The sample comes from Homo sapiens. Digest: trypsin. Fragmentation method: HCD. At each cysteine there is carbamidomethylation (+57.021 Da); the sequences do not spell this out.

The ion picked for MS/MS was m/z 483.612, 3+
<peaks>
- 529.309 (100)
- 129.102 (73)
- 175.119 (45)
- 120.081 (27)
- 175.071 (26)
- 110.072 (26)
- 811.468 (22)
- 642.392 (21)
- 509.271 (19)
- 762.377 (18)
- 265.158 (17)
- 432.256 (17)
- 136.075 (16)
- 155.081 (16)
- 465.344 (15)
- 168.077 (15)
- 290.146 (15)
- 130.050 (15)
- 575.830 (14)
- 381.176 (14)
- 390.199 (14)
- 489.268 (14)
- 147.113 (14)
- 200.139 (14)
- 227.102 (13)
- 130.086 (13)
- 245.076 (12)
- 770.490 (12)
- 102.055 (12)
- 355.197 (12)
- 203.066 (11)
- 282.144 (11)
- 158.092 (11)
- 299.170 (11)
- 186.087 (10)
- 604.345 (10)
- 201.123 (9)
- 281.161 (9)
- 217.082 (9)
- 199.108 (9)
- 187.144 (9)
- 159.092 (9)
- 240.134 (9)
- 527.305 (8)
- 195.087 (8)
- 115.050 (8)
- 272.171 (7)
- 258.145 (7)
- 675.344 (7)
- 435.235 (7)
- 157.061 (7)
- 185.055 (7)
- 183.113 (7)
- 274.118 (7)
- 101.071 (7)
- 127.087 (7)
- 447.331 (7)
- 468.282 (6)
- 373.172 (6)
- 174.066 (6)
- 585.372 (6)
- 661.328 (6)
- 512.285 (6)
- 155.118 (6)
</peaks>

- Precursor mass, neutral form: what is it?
  In daltons, 1447.814, from (m/z − 1.00728) × 3.

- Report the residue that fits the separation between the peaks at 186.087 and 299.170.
  The match is leucine or isoleucine (L/I): gap 113.083, residue mass 113.084.

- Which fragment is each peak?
  101.071 -> a1, 102.055 -> E immonium, 158.092 -> a2, 168.077 -> b2-H2O, 175.119 -> y1, 186.087 -> b2, 240.134 -> internal-GSL-H2O, 258.145 -> internal-GSL, 265.158 -> y5(2+), 281.161 -> b3-H2O, 282.144 -> b3-NH3, 299.170 -> b3, 355.197 -> internal-PEK, 381.176 -> internal-PGPE, 432.256 -> y4, 435.235 -> b5-H2O, 468.282 -> internal-PEKL, 509.271 -> internal-PGPEK, 512.285 -> y5-NH3, 527.305 -> y10(2+), 529.309 -> y5, 575.830 -> y11(2+), 642.392 -> y6, 661.328 -> b7-H2O, 770.490 -> y7

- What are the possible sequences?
  QGLPGPEKLPGSLR
Match confidence: very strong
Probable second peptide in the scan: DSDELKSWVNEK/3 at m/z 483.90, with 147.113 -> y1, 203.066 -> b2, 390.199 -> y3, 489.268 -> y4, 675.344 -> y5, 762.377 -> y6